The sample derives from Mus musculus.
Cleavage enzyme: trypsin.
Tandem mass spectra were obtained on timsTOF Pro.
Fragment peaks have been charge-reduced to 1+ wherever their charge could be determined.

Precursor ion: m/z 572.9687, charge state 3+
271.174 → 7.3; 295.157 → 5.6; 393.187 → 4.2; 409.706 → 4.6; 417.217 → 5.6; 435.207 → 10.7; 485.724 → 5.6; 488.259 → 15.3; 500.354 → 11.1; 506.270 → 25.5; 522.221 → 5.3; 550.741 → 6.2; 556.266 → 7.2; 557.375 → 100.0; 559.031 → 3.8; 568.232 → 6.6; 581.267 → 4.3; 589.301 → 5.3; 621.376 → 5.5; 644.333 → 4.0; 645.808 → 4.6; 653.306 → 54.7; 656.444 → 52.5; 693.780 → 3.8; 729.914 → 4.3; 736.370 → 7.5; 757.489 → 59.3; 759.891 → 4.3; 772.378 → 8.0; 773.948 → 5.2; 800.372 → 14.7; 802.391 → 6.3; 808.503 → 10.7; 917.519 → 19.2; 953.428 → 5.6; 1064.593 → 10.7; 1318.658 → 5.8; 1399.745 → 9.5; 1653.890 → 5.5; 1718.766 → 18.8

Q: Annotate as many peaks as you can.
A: 271.174 -> y2-NH3, 393.187 -> b4, 488.259 -> b5-H2O, 500.354 -> y4, 506.270 -> b5, 522.221 -> b9-H2O^2, 557.375 -> y5, 653.306 -> b6, 656.444 -> y6, 736.370 -> b7-CH4SO, 757.489 -> y7, 772.378 -> a7, 800.372 -> b7, 917.519 -> y8, 1064.593 -> y9

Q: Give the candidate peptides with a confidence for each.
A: PHASIM(ox)FC(cam)TVGVLLR (confidence 99%)

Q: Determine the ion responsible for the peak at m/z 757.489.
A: m/z 757.489: y7, the last 7 residues (TVGVLLR), charge 1+.

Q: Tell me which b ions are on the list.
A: b4, b5, b6 and b7.